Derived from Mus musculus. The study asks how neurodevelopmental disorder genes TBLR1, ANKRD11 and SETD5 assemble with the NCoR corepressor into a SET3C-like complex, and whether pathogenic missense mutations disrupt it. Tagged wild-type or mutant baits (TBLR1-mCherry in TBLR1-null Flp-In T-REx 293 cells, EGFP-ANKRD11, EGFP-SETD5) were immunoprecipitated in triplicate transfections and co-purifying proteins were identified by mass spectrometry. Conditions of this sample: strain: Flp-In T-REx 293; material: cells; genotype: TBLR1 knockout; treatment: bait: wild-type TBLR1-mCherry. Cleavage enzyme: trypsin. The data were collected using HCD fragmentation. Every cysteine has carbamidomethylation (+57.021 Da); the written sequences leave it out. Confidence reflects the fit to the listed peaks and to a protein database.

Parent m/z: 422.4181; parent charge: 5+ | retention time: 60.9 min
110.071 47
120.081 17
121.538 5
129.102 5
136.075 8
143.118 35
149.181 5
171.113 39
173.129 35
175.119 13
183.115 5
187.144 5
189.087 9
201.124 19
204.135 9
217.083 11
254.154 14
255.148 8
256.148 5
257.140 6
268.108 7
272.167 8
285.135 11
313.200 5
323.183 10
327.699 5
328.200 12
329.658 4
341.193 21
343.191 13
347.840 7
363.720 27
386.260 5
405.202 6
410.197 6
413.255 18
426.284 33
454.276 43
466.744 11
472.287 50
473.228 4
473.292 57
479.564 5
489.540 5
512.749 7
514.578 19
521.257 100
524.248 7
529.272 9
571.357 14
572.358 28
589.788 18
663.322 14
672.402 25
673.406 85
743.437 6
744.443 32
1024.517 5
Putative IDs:
* RPSLLSEFHPGSDRPQER [near certain]
Modifications: none
Precursor error: -0.8 ppm
Backbone bonds with an ion: 10 of 17
Observed mass: 2107.054 Da
Residues whose order the peaks leave open: R1-S3, P10-D13, P15-E17
Ion assignments: imm H at 110.071; imm F at 120.081; y1 at 175.119; a3 at 313.200; b3-H2O at 323.183; b6(2+) at 327.699; b3 at 341.193; y5(2+) at 343.191; y9(3+) at 347.840; a4 at 426.284; b4 at 454.276; y9-NH3(2+) at 512.749; y13(3+) at 514.578; y9(2+) at 521.257; y4 at 529.272; y10(2+) at 589.788; y11(2+) at 663.322
Probably co-isolated: VATVSLPR [z=2] - b2 at 171.113; y4 at 472.287; y5 at 571.357; y6 at 672.402; y7 at 743.437